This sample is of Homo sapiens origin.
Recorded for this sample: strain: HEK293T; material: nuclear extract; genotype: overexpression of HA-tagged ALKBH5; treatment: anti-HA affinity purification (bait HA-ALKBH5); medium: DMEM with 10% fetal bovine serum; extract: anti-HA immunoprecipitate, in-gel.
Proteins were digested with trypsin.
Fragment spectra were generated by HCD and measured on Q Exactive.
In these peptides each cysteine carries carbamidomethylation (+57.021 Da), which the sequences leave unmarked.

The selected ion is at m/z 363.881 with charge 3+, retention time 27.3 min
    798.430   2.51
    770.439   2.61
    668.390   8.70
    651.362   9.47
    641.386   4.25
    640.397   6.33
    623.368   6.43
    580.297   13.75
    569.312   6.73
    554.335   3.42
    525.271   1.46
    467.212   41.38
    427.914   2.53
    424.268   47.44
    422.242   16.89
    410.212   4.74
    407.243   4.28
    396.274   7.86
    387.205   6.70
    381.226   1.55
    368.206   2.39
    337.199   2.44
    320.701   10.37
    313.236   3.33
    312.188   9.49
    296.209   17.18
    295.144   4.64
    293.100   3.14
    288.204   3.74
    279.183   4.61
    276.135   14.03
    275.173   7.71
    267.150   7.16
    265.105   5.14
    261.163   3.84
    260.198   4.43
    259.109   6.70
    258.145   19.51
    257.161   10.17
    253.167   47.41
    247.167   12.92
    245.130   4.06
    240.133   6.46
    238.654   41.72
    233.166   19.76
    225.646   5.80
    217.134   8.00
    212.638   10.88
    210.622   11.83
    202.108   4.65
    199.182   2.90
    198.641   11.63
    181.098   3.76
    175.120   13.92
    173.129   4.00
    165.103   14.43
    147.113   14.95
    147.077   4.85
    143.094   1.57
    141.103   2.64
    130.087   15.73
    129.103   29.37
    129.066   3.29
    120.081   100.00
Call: [Delta:H(2)C(2)]-LRQPFFQK (0.85)
Mods: an acetaldehyde adduct on the N-terminus | Calculated mass: 1088.6131 Da | Matched intensity: 52% | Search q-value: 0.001 | Residues the ladder does not order: L1-R2
Peak annotations:
y1: 147.113
y2: 275.173
y3: 422.242
y4: 569.312
b2: 296.209
b3: 424.268
b3++: 212.638
b4++: 261.163
b5: 668.390
y1-H2O: 129.103
y1-NH3: 130.087
y2-H2O: 257.161
y2-NH3: 258.145
b2-NH3: 279.183
b3-NH3: 407.243
b5-NH3: 651.362
b6-NH3: 798.430
a3: 396.274
a5: 640.397
internal PF-CO: 217.134
internal PF: 245.130
internal FF-CO: 267.150
internal FQ: 276.135
internal FF: 295.144
F immonium: 120.081